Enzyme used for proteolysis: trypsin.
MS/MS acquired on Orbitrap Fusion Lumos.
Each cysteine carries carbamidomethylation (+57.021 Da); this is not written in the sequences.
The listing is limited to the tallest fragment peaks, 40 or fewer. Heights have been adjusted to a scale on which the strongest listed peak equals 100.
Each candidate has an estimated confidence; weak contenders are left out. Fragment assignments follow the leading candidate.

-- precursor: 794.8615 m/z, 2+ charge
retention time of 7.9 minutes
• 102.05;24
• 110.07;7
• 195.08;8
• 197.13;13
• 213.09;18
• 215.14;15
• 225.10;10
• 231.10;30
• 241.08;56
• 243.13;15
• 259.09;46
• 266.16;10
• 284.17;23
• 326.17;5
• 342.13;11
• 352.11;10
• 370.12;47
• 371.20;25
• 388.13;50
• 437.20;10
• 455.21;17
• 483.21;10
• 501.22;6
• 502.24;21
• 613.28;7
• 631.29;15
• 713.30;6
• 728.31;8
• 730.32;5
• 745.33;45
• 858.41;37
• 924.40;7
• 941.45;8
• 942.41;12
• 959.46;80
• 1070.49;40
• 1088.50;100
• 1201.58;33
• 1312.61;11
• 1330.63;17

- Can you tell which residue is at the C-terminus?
  Residue: lysine (K).

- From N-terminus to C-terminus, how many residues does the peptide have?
  A total of 13 residues.

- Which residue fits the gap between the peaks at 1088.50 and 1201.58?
  Taking the difference yields 113.08, in agreement with leucine or isoleucine (L/I), residue mass 113.08.

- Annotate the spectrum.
    102.05 a1
  110.07 imm H
  197.13 int. TL-H2O
  215.14 int. TL
  225.10 int. SH
  231.10 a2
  241.08 b2-H2O
  243.13 int. EI
  259.09 b2
  266.16 y2-H2O
  284.17 y2
  370.12 b3-H2O
  371.20 y3
  388.13 b3
  483.21 b4-H2O
  501.22 b4
  502.24 y4
  613.28 y5-H2O
  631.29 y5
  713.30 b6-H2O
  728.31 y6-NH3
  745.33 y6
  858.41 y7
  941.45 y8-H2O
  959.46 y8
  1070.49 y9-H2O
  1088.50 y9
  1201.58 y10
  1312.61 y11-H2O
  1330.63 y11

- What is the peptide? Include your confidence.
  EEEIETLNEMSHK
Est. probability: 0.99
Alternatives: none

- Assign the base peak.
  It is y9 at m/z 1088.50: the last 9 residues (ETLNEMSHK), charge 1+.

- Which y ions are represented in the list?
  y2, y3, y4, y5, y6, y7, y8, y9, y10 and y11.

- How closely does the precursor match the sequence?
  The calculated m/z comes out at 794.8616, for an error of -0.1 ppm.

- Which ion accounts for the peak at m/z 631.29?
  It is y5 at m/z 631.29: the last 5 residues (EMSHK), charge 1+.